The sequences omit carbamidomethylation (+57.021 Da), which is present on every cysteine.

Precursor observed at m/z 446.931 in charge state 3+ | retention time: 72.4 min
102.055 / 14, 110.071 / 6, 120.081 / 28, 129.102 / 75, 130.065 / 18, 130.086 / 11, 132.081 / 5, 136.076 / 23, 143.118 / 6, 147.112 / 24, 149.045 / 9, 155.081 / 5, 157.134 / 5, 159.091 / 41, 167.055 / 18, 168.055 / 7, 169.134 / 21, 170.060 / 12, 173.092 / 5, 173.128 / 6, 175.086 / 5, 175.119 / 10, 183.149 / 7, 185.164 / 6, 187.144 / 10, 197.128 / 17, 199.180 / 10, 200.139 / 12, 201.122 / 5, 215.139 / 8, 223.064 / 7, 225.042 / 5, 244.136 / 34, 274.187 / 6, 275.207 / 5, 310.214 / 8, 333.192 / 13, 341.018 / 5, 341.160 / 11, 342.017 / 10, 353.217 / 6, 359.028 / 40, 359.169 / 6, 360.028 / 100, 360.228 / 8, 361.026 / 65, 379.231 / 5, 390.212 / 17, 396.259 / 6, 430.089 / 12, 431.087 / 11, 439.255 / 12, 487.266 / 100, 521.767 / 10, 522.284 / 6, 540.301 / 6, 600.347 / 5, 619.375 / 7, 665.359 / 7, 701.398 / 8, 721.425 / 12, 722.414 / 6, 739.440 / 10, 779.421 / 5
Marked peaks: y4 487.266, y1-H2O 129.102, Imm-W 159.091, y4^2 244.136, y1 147.112, y3 390.212, Imm-E 102.055, y2 333.192, b2 200.139, b7-H2O 721.425, internal PVLE 439.255, internal PGW 341.160, y1-NH3 130.086, b7 739.440, internal PVL 310.214, y6 701.398, b4 396.259, internal PVLET 540.301, b4-NH3 379.231, y5 600.347
Rank 1: AKPVLETLPGWK
Confidence in the match: 99%
Other candidates: none found
Chemical formula: C64H103N15O16 | Calculated monoisotopic mass: 1337.7707 Da | Matched intensity: 42% | Cleavages seen: 8 of 11 | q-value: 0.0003 | Measured neutral mass: 1337.771 Da

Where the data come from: Digest: trypsin.